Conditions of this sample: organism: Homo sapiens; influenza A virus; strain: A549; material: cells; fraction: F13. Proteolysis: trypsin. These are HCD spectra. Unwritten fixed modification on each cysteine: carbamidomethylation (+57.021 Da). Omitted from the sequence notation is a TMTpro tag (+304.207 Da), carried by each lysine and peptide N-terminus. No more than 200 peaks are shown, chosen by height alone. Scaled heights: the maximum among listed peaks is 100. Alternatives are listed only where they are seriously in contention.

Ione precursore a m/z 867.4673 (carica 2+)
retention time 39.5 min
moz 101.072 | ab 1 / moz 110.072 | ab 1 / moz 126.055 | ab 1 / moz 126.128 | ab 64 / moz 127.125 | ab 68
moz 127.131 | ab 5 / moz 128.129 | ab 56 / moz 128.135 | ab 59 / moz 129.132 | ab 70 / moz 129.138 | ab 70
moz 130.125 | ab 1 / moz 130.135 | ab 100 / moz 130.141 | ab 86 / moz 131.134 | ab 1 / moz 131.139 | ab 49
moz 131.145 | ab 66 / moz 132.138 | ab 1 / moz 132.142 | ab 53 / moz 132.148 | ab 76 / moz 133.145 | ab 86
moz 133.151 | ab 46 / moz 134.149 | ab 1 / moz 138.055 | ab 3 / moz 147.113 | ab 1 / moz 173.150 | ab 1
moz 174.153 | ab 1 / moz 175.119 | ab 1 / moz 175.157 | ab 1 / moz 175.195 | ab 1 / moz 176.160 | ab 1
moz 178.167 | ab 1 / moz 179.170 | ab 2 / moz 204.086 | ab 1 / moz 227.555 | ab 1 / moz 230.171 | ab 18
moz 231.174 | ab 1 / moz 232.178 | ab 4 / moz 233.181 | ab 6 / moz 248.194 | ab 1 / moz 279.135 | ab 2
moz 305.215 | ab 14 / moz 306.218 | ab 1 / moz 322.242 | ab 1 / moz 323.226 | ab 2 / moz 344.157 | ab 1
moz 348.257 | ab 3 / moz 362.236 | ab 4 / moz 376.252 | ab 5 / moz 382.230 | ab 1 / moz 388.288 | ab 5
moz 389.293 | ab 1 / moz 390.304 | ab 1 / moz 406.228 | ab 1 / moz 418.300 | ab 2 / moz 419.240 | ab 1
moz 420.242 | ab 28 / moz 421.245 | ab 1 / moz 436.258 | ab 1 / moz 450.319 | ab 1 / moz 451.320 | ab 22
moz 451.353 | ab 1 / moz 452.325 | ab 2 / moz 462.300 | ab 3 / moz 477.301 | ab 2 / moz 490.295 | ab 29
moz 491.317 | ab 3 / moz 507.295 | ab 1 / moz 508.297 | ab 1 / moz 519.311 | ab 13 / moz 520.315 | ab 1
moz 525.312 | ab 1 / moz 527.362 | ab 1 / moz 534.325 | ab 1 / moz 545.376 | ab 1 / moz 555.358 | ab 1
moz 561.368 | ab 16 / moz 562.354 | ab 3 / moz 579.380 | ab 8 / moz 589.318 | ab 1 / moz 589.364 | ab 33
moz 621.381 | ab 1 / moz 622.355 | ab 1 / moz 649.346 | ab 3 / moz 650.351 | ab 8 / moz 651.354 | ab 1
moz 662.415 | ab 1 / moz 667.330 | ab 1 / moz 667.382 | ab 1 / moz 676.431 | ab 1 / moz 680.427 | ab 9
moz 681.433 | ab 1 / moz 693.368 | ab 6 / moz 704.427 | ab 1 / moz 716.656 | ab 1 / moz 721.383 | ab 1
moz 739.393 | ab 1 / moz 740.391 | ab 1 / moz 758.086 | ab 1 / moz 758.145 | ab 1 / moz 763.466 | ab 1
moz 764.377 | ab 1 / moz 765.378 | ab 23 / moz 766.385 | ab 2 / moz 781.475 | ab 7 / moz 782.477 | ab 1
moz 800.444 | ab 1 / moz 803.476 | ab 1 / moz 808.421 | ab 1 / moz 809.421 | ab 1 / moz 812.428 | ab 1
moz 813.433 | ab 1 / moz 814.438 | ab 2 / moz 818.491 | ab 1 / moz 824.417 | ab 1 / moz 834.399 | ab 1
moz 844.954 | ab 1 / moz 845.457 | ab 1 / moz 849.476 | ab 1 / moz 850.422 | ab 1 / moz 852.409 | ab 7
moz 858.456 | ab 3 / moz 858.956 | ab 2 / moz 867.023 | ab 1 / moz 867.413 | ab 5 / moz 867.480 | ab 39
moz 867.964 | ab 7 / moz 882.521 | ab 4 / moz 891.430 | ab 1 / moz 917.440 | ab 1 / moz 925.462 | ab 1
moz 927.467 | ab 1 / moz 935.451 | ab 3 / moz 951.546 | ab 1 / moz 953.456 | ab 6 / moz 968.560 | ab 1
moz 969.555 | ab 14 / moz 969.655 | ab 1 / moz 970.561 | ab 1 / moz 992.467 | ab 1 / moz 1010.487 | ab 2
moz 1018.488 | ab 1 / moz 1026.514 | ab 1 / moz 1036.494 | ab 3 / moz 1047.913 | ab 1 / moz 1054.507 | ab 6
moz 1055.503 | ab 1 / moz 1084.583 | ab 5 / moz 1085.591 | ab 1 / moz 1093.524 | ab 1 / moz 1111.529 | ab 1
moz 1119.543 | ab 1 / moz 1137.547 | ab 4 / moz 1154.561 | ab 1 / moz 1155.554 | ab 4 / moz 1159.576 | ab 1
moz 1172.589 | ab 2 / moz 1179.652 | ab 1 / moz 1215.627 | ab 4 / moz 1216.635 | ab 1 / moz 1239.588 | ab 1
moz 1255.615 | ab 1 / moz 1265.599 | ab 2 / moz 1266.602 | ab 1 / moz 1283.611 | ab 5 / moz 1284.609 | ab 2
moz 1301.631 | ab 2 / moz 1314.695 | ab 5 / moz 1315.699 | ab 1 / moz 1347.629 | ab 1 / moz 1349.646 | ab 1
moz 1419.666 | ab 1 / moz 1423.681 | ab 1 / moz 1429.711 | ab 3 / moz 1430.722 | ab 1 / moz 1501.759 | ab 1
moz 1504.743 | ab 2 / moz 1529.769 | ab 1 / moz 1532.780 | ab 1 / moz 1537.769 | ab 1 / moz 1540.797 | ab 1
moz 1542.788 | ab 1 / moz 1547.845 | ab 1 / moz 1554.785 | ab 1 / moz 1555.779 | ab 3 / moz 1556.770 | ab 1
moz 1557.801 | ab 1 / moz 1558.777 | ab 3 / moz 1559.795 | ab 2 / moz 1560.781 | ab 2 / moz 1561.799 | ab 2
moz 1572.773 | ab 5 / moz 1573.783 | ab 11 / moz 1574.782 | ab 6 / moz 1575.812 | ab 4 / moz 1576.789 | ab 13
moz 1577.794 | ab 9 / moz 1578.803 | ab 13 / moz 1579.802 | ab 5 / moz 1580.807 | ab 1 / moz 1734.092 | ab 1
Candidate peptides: {"DVMDSTTTQK": "99%"}
Modified residues: only the fixed ones; Calculated monoisotopic mass: 1732.9162 Da; Precursor mass error: +2.2 ppm; Explained intensity: 78%; Bonds covered: 9 of 9; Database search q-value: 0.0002; Species: Homo sapiens; Observed mass: 1732.920 Da; Residues the ladder does not order: none
Peak labels: immonium Q at 101.072, tag reporter at 126.128, tag reporter at 127.125, tag reporter at 127.131, tag reporter at 128.129, tag reporter at 128.135, tag reporter at 129.132, tag reporter at 129.138, tag reporter at 130.135, tag reporter at 130.141, tag reporter at 131.134, tag reporter at 131.139, tag reporter at 131.145, tag reporter at 132.138, tag reporter at 132.142, tag reporter at 132.148, tag reporter at 133.145, tag reporter at 133.151, tag reporter at 134.149, intact tag at 305.215, intact tag isotope at 306.218, b1 at 420.242, b1 isotope at 421.245, y1 at 451.320, y1 isotope at 452.325, a2 at 491.317, b2 at 519.311, b2 isotope at 520.315, y2-H2O at 561.368, y2-NH3 at 562.354, y2 at 579.380, a3 at 622.355, b3 at 650.351, b3 isotope at 651.354, y3-H2O at 662.415, y3 at 680.427, y3 isotope at 681.433, y4-H2O at 763.466, b4 at 765.378, b4 isotope at 766.385, y4 at 781.475, y4 isotope at 782.477, a5 at 824.417, b5-H2O at 834.399, b5 at 852.409, precursor-H2O++ at 858.456, precursor-H2O++ isotope at 858.956, y5 at 882.521, a6 at 925.462, b6-H2O at 935.451, y6-H2O at 951.546, b6 at 953.456, y6 at 969.555, y6 isotope at 970.561, a7 at 1026.514, b7-H2O at 1036.494, b7 at 1054.507, b7 isotope at 1055.503, y7 at 1084.583, y7 isotope at 1085.591, b8-H2O at 1137.547, b8 at 1155.554, y8 at 1215.627, y8 isotope at 1216.635, a9 at 1255.615, b9-H2O at 1265.599, b9-H2O isotope at 1266.602, b9 at 1283.611, b9 isotope at 1284.609, y9 at 1314.695, y9 isotope at 1315.699